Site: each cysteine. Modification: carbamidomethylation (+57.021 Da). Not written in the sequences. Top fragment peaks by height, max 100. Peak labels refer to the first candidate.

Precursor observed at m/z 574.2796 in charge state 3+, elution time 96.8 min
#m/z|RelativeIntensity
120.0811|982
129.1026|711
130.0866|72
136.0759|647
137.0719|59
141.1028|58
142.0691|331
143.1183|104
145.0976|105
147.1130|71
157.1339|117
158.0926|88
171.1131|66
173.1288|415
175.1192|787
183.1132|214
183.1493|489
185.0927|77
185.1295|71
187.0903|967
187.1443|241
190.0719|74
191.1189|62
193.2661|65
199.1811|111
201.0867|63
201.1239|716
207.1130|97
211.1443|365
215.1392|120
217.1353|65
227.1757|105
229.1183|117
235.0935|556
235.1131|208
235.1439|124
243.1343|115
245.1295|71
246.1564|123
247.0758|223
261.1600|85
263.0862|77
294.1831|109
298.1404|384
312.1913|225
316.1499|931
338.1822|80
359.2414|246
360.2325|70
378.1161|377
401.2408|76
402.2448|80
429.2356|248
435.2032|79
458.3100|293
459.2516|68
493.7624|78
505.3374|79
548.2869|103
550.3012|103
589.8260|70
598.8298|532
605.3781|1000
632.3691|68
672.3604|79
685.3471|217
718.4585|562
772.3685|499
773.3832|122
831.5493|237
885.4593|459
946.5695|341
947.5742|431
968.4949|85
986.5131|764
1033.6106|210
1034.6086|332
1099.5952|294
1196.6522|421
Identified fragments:
mz,ion
120.0811,Imm-F
175.1192,y1
986.5131,y8
235.0935,a2
598.8298,y10^2
772.3685,y6
885.4593,y7
1196.6522,y10
378.1161,b3
1099.5952,y9
312.1913,int PLT
685.3471,y5
294.1831,int PLT-H2O
548.2869,y4
550.3012,y9^2
158.0926,y1-NH3
968.4949,y8-H2O
338.1822,int LSH
435.2032,y3
672.3604,y11^2
493.7624,y8^2
263.0862,b2
589.8260,y10-H2O^2
ID: MMDFPLTLSHLMER
Confidence in the match: confident, 99%
Molecular formula: C75H121N19O21S3
Calculated monoisotopic mass: 1719.8147 Da
Precursor mass error: +1.3 ppm
Order taken from the database: M12-E13
Further peaks fit a co-eluting peptide: LSDLLFVLAR (2+, m/z 573.85): b2 201.1239, y2 246.1564, b3 316.1499, y3 359.2414, b4 429.2356, y4 458.3100, y5 605.3781, y6 718.4585, y7 831.5493, y8 946.5695, y9 1033.6106

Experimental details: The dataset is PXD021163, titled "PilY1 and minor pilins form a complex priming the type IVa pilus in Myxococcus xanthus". Sample source (organism): Myxococcus xanthus DK 1622. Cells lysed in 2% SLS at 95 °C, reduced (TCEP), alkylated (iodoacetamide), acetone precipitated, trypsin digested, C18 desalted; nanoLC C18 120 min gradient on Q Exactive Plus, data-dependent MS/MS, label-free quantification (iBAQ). The sample: strain: DK1622 derivative. Digested with trypsin.